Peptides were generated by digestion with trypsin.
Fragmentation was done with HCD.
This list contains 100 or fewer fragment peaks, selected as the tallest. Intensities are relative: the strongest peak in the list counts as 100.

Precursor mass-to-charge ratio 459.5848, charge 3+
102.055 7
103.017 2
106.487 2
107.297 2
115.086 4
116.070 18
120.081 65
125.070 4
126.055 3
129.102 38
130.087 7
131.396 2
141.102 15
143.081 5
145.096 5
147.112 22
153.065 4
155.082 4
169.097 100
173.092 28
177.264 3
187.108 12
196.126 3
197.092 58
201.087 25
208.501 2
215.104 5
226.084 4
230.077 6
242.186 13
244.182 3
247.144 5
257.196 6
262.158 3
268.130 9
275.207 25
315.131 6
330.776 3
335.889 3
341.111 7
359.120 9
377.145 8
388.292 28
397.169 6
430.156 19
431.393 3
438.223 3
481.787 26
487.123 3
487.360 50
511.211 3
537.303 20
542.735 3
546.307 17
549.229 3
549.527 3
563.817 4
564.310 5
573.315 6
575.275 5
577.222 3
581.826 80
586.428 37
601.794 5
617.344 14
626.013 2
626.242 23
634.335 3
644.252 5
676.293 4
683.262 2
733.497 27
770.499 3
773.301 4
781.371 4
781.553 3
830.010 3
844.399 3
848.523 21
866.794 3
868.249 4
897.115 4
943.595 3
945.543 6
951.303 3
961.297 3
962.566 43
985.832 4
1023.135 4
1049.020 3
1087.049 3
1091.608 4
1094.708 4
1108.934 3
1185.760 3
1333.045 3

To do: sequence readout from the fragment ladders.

The neutral mass of the precursor (m/z 459.5848, 3+) is 1375.733 Da.

y series, reading in from the C-terminus, initial value water plus a proton (19.018):
y1 147.112: +128.094 = K
y2 275.207: +128.095 = K
y3 388.292: +113.085 = L/I
y4 487.360: +99.068 = V
y5 586.428: +99.068 = V
y6 733.497: +147.069 = F
y7 848.523: +115.026 = D
y8 962.566: +114.043 = N
y9 1091.608: +129.042 = E
Delta (MH+ - last y): 285.13 = a gap that may be E + R, or V + W (this step gives no order)

Beginning at a proton (1.007), read the b ions from the N-terminus:
b2 215.104: +214.097 = a gap that may be D + V (this step gives no order)
b ion 644.252: +429.148 = an unread stretch

Between the cleavages of b 215.104 and y 1091.608, by the precursor mass: 71.04 = A

Result: [gap 214.097]AENDFVVLKK, incomplete where a mass is shown. Mass does not tell L from I, so L stands for either.

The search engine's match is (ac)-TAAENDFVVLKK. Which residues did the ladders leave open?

- (ac)-TA: calculated 214.095, observed 214.097
The peptide's calculated mass is 1375.735 Da.

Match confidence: 99%
Matched peaks: 102.06 [imm E]; 115.09 [int. AA-CO]; 116.07 [a1+]; 120.08 [imm F]; 129.10 [y1-H2O+]; 130.09 [y1-NH3+]; 143.08 [int. AA]; 147.11 [y1+]; 173.09 [int. AE-CO]; 187.11 [a2+]; 197.09 [b2-H2O+]; 201.09 [int. AE]; 215.10 [b2+]; 230.08 [int. ND]; 242.19 [int. LK]; 244.18 [y4++]; 247.14 [int. FV]; 257.20 [y2-H2O+]; 268.13 [b3-H2O+]; 275.21 [y2+]; 315.13 [int. AEN]; 341.11 [int. END-H2O]; 359.12 [int. END]; 377.15 [int. NDF]; 388.29 [y3+]; 397.17 [b4-H2O+]; 430.16 [int. AEND]; 481.79 [y8++]; 487.36 [y4+]; 511.21 [b5-H2O+]; 537.30 [y9-H2O++]; 546.31 [y9++]; 573.32 [y10-NH3++]; 581.83 [y10++]; 586.43 [y5+]; 617.34 [y11++]; 626.24 [b6-H2O+]; 644.25 [b6+]; 733.50 [y6+]; 848.52 [y7+]; 945.54 [y8-NH3+]; 962.57 [y8+]; 1091.61 [y9+]